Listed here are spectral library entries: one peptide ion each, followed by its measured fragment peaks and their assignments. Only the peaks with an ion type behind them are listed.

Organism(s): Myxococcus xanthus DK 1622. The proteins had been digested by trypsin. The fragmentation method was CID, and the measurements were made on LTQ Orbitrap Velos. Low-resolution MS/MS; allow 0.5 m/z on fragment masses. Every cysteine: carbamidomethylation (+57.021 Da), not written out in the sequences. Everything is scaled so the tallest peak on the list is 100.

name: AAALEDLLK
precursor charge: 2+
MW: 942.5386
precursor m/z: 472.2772
peak_mz      abundance    ion
143.1        10           b2
147.2        4            y1
214.0        19           b3
260.2        7            y2
299.2        12           a4
327.1        18           b4
373.3        7            y3
401.2        22           y7²⁺
463.1        26           parent-H2O²⁺
488.3        9            y4
617.3        54           y5
618.4        7            y5 M+1
730.4        41           y6
731.5        16           y6 M+1
797.5        9            b8
801.5        100          y7
802.7        19           y7 M+1
Confidence in the match: almost certain

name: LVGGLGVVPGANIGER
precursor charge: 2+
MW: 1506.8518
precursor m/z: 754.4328
peak_mz      abundance    ion
568.5        8            a7
578.4        12           b7-H2O
579.2        3            b7-H2O M+1
588.3        2            y5
596.4        22           b7
597.5        4            b7 M+1
667.5        7            a8
677.6        13           b8-H2O
695.5        38           b8
696.5        8            b8 M+1
745.5        3            parent-H2O²⁺
813.5        100          y8
814.4        27           y8 M+1
894.6        16           y9-H2O
912.6        43           y9
913.6        12           y9 M+1
920.6        2            b11
1011.6       6            y10
1068.7       17           y11
1069.8       5            y11 M+1
1147.7       2            b13
Confidence in the match: almost certain

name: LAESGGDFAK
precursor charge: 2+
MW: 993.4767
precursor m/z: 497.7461
peak_mz      abundance    ion
157.1        9            a2
185.1        21           b2
401.2        11           b4
402.1        3            b4 M+1
405.7        10           y8²⁺
441.3        8            y9²⁺ or b5-NH3
458.3        9            b5
480.2        39           y4
481.3        13           y4 M+1
488.8        100          parent-H2O²⁺
537.3        8            y5
577.3        5            y6-NH3
594.4        20           y6
595.6        6            y6 M+1
681.4        41           y7
682.3        11           y7 M+1
777.5        3            b8
810.4        69           y8
811.4        25           y8 M+1
848.5        3            b9
881.5        12           y9
882.4        5            y9 M+1
Confidence in the match: almost certain